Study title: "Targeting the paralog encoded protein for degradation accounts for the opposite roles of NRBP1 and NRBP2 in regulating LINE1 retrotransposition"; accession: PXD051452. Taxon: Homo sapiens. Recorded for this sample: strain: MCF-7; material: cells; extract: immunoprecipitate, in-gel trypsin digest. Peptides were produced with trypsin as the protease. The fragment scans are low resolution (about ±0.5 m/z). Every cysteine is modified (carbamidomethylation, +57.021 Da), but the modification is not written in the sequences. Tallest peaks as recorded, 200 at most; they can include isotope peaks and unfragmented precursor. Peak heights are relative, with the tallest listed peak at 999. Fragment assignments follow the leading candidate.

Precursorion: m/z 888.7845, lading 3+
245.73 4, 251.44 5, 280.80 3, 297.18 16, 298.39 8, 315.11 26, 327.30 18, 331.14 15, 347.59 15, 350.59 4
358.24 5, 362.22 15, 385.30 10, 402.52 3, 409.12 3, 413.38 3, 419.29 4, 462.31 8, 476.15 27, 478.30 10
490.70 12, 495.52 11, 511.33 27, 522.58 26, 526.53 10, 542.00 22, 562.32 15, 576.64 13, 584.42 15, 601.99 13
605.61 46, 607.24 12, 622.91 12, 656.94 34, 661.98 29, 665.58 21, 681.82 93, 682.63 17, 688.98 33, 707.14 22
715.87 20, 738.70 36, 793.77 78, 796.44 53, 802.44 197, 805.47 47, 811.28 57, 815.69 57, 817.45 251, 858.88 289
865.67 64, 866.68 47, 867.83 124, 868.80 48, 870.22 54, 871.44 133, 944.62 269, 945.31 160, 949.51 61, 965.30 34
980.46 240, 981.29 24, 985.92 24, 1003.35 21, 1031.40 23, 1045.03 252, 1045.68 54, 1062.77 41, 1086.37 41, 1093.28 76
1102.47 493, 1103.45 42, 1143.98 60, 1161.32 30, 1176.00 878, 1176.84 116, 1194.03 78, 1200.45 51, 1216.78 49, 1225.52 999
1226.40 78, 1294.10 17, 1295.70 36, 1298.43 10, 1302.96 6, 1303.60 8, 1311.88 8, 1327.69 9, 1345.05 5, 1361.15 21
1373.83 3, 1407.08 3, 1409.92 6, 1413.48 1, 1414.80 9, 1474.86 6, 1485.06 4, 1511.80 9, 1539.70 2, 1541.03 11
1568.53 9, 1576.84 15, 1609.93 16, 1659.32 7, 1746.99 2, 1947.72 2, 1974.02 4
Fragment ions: y4 = 476.15, y7 +SIE = 805.47, y12²⁺ = 681.82, y15²⁺ +LQL = 858.88, y17²⁺ +TA = 944.62, y18²⁺ +A = 980.46, y19²⁺ +E = 1045.03, y20²⁺ +D = 1102.47, y21²⁺ +M[+15.9949] = 1176.00, y22²⁺ +V = 1225.52, y22³⁺ = 817.45, b3 +SQV = 315.11, b9 = 949.51, y20-H2O²⁺ = 1093.28
Suggested sequence: SQVM[+15.9949]DEATALQLREGLTSIEEVTK, probability 0.99
Mods: oxidation on M4
Calculated monoisotopic mass: 2663.3324 Da
Mass error: -0.3 ppm
Matched intensity: 60%
Cleavages seen: 10 of 23
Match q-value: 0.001
Source protein: Plectin (PLEC, Q15149)
Residues: 4037-4060
Species: Homo sapiens
Precursor neutral mass: 2663.332 Da
Residues whose order the peaks leave open: S1-Q2, T8-A9, L10-L12, R13-T17, S18-E20, E21-K24